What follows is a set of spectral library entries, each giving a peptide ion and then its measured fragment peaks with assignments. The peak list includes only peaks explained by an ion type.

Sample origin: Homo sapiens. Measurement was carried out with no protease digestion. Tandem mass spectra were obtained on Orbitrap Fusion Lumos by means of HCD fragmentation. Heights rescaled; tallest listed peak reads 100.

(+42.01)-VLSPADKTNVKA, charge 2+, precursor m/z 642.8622
943.521 -> 100 <y9>
472.264 -> 59 <y9(2+)>
255.170 -> 49 <b2>
1030.553 -> 39 <y10>
515.780 -> 33 <y10(2+)>
218.150 -> 19 <y2>
572.321 -> 12 <y11(2+)>
201.123 -> 12 <y2-17>
342.202 -> 11 <b3>
846.469 -> 11 <y8>
660.404 -> 10 <y6>
926.496 -> 10 <y9-17>
1143.637 -> 9 <y11>
775.430 -> 9 <y7>
1067.573 -> 8 <b10>
627.309 -> 6 <PADKTN internal>
968.505 -> 6 <b9>
412.219 -> 6 <PADK internal>
532.309 -> 5 <y5>
284.124 -> 5 <PAD internal>
563.317 -> 4 <y11-18(2+)>
757.421 -> 4 <y7-18>
633.857 -> 4 <prec-18(2+)>
Probability correct: 99%

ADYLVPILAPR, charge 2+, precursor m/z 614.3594
666.430 -> 100 <y6>
350.135 -> 28 <b3>
136.076 -> 17 <Y immonium>
765.499 -> 15 <y7>
463.219 -> 14 <b4>
878.582 -> 8 <y8>
435.225 -> 5 <a4>
277.155 -> 5 <YL internal>
562.288 -> 4 <b5>
249.160 -> 4 <YL-28 internal>
333.718 -> 3 <y6(2+)>
392.181 -> 3 <DYL internal>
272.172 -> 3 <y2>
456.293 -> 2 <y4>
534.293 -> 2 <a5>
395.265 -> 2 <PILA internal>
213.160 -> 2 <LV internal>
343.209 -> 2 <y3>
376.223 -> 2 <YLV internal>
491.249 -> 1 <DYLV internal>
1041.637 -> 1 <y9>
Probability correct: 99%